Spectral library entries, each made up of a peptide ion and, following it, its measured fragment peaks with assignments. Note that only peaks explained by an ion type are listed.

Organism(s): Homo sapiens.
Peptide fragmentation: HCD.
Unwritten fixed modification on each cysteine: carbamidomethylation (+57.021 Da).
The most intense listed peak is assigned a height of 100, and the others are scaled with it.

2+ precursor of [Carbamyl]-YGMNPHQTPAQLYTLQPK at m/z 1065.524
  [244.165,100] = y2
  [1158.643,32] = y10
  [355.196,30] = y3-NH3
  [972.401,26] = b8
  [129.102,25] = y1-H2O
  [871.344,24] = b7
  [1259.697,22] = y11
  [235.118,20] = internal PH
  [147.113,20] = y1
  [691.315,18] = b12++
  [354.212,18] = y3-H2O
  [226.155,18] = y2-H2O
  [811.438,16] = y14++
  [634.771,16] = b11++
  [395.136,15] = b3
  [743.284,14] = b6
  [297.155,13] = internal PAQ
  [136.075,13] = imm(Y)
  [955.373,13] = b8-NH3
  [509.180,12] = b4
  [1057.002,12] = precursor-NH3++
  [1387.748,12] = y12
  [1621.855,12] = y14
  [586.354,12] = y5
  [762.907,11] = y13++
  [372.224,11] = y3
  [101.071,11] = imm(Q)
  [749.414,11] = y6
  [215.138,10] = internal TL
  [1268.543,10] = b11
  [110.071,10] = imm(H)
  [823.372,10] = b14++
  [814.863,9] = b14-NH3++
Reliability: high

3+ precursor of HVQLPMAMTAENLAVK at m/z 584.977
  [110.072,100] = imm(H)
  [129.102,84] = y1-H2O
  [478.277,63] = b4
  [147.113,50] = y1
  [130.086,35] = y1-NH3
  [104.053,34] = imm(M)
  [242.150,29] = internal QL
  [706.372,25] = b6
  [845.476,24] = y8
  [777.411,23] = b7
  [288.169,20] = b5++
  [744.423,18] = y7
  [365.191,16] = b3
  [673.392,13] = y6
  [101.071,13] = imm(Q)
  [347.183,13] = b3-H2O
  [246.181,12] = y2
  [228.134,11] = internal VQ
Reliability: high

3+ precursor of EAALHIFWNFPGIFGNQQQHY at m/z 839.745
  [1021.445,100] = y8
  [1082.539,92] = b9
  [1288.603,84] = y11
  [874.376,82] = y7
  [1229.611,63] = b10
  [644.805,60] = y11++
  [635.349,54] = b6
  [319.139,39] = y2
  [522.266,39] = b5
  [1191.552,39] = y10
  [782.420,38] = b7
  [268.165,29] = internal PGI
  [1383.694,25] = b12
  [764.407,24] = b7-H2O
  [968.493,24] = b8
  [617.341,22] = b6-H2O
  [817.357,21] = y6
  [703.317,20] = y5
  [1004.419,19] = y8-NH3
  [1271.573,19] = y11-NH3
  [1064.527,19] = b9-H2O
  [301.128,17] = y2-H2O
  [511.227,15] = y8++
  [1211.602,14] = b10-H2O
  [447.198,14] = y3
  [1201.611,14] = a10
  [494.272,13] = a5
  [1134.529,13] = y9
  [251.149,12] = internal LH
  [430.172,8] = y3-NH3
  [504.256,8] = b5-H2O
  [558.231,8] = y4-NH3
  [557.245,7] = y4-H2O
  [575.258,7] = y4
Reliability: high

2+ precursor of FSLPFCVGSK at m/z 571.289
  [86.097,100] = imm(L/I)
  [794.384,62] = y7
  [120.081,58] = imm(F)
  [397.695,29] = y7++
  [235.107,14] = b2
  [207.112,13] = a2
  [217.097,10] = b2-H2O
  [550.263,9] = y5
  [405.161,8] = internal PFC
  [697.331,8] = y6
  [173.129,7] = internal SL-CO
  [330.181,4] = b3-H2O
  [907.461,4] = y8
  [454.241,4] = y8++
  [291.167,4] = y3
  [147.113,4] = y1
  [130.086,3] = y1-NH3
  [133.043,3] = imm(C(cam))
  [201.123,3] = internal SL
  [84.081,3] = imm(K-NH3)
  [994.513,3] = y9
Reliability: high